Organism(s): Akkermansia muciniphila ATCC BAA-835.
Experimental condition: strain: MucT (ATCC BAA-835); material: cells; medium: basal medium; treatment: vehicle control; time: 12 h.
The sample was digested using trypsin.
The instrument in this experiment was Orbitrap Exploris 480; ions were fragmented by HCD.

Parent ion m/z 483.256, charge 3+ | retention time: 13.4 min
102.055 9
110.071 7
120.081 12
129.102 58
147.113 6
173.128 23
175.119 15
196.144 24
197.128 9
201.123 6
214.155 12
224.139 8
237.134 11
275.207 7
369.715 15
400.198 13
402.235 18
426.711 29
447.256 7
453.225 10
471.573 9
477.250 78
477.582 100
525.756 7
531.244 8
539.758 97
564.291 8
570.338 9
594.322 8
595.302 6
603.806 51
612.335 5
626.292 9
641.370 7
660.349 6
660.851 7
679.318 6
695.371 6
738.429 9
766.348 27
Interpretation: QIKPEQRDFMR (prob. 99%)
Share of listed intensity explained: 58% | Backbone bonds with an ion: 6 of 10 | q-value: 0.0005 | Organism: Akkermansia muciniphila | Precursor neutral mass: 1446.746 Da
Peak annotations: 102.055: E immonium, 120.081: F immonium, 175.119: y1, 214.155: a2, 224.139: b2-H2O, 426.711: y6++, 453.225: y3, 477.250: precursor-H2O+++, 477.582: precursor-NH3+++, 531.244: y8-NH3++, 539.758: y8++, 603.806: y9++, 660.349: y10++, 660.851: y10++ isotope
Likely co-fragmented peptide: VHYPEETFGDKK/3 at m/z 483.90, with 147.113: y1, 237.134: b2, 275.207: y2, 400.198: b3, 447.256: y4, 594.322: y5, 626.292: b5, 695.371: y6